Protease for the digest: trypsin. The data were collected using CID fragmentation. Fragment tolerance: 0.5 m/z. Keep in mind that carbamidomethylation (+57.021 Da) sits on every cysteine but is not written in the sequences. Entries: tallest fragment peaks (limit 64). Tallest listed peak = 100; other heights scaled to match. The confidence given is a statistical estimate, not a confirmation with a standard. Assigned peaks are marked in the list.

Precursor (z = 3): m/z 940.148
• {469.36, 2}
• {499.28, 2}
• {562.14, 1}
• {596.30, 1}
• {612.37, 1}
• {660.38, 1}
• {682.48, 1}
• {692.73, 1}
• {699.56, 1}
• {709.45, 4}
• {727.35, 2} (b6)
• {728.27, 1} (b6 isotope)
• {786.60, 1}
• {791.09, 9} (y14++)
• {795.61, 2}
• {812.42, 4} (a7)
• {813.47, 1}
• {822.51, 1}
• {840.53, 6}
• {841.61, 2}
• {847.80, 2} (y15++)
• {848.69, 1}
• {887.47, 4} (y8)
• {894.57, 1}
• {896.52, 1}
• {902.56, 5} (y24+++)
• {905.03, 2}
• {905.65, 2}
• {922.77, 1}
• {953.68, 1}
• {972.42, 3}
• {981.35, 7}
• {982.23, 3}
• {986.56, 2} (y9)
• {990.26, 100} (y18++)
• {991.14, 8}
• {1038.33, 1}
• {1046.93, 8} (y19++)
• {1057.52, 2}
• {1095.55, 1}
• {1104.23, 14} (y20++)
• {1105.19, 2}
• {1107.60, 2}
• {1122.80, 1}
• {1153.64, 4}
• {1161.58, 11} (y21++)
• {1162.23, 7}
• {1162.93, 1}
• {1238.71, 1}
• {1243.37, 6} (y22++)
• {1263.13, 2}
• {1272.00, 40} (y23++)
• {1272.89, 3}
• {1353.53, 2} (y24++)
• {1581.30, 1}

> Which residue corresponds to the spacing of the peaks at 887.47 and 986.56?
Gap: 99.09 | Match: valine (V) | Residue mass: 99.07

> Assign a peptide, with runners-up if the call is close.
IYGYDDIPSTLPVFDK(+8)VTSGQLTDR(+10) [secure, 99%]

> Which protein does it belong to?
Phenylalanine--tRNA ligase beta subunit (pheT, Q9AGR3), residues 475 to 499 (not unique: other genes encoding it, 2).

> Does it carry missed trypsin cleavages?
None present.

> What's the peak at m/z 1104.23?
What appears at m/z 1104.23 is y20++, namely the last 20 residues (DIPSTLPVFDKVTSGQLTDR), charge 2+.

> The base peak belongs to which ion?
The ion at m/z 990.26 is y18++, corresponding to the last 18 residues (PSTLPVFDKVTSGQLTDR), charge 2+.